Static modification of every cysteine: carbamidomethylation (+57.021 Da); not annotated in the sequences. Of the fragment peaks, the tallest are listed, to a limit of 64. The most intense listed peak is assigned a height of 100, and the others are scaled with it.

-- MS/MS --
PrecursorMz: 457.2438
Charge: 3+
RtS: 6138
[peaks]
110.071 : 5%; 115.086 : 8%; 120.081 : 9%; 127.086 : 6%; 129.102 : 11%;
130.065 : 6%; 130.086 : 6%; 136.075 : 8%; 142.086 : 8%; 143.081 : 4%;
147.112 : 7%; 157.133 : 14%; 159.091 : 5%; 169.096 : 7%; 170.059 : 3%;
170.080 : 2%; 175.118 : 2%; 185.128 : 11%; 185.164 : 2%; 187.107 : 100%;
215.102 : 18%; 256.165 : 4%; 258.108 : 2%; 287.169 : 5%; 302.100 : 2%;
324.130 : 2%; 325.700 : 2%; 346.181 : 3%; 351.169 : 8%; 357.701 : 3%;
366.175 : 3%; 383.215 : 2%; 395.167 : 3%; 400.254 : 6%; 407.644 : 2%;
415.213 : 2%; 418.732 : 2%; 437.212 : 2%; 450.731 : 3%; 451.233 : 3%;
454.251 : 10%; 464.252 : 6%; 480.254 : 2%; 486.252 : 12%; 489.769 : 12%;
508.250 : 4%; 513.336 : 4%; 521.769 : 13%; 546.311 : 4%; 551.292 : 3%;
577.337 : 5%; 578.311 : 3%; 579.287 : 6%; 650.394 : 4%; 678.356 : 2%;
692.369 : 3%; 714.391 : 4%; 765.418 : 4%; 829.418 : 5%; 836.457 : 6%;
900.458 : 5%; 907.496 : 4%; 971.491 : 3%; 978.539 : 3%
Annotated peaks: 110.071: imm H; 115.086: int. AA-CO; 129.102: y1-H2O+; 130.086: y1-NH3+; 143.081: int. AA; 147.112: y1+; 157.133: int. LA-CO; 185.128: int. LA; 187.107: a2+; 215.102: b2+; 256.165: int. LAA; 258.108: int. AAD; 287.169: y3-CH4SO+; 324.130: int. ADH; 325.700: y6-CH4SO++; 351.169: y3+; 357.701: y6++; 366.175: int. DHL; 383.215: y7-CH4SO++; 395.167: int. AADH; 400.254: y4-CH4SO+; 415.213: y7++; 418.732: y8-CH4SO++; 437.212: int. ADHL; 450.731: y8++; 451.233: precursor-H2O+++; 454.251: y9-CH4SO++; 464.252: y4+; 486.252: y9++; 489.769: y10-CH4SO++; 513.336: y5-CH4SO+; 521.769: y10++; 546.311: y11-CH4SO++; 577.337: y5+; 578.311: y11++; 650.394: y6-CH4SO+; 714.391: y6+; 765.418: y7-CH4SO+; 829.418: y7+; 836.457: y8-CH4SO+; 900.458: y8+; 907.496: y9-CH4SO+; 971.491: y9+
Peptide candidates:
#1 DVLAAADHLIGM[+15.9949]K (99%)
Modified residues: oxidation on M12; Elemental formula: C59H100N16O19S; Calculated mass: 1368.7071 Da; Precursor mass error: +1.8 ppm; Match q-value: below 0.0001; Measured neutral mass: 1368.710 Da

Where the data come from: Conditions of this sample: organism: Arabidopsis thaliana; strain: Col-0; material: purified chloroplasts from rosette leaves; time: about 9 weeks after sowing; medium: potting mix, short day (10 h light); extract: PreOmics iST lysis, S-trap tryptic digest. The proteins underwent trypsin digestion. Mass spectrometer Q Exactive HF, fragmentation HCD.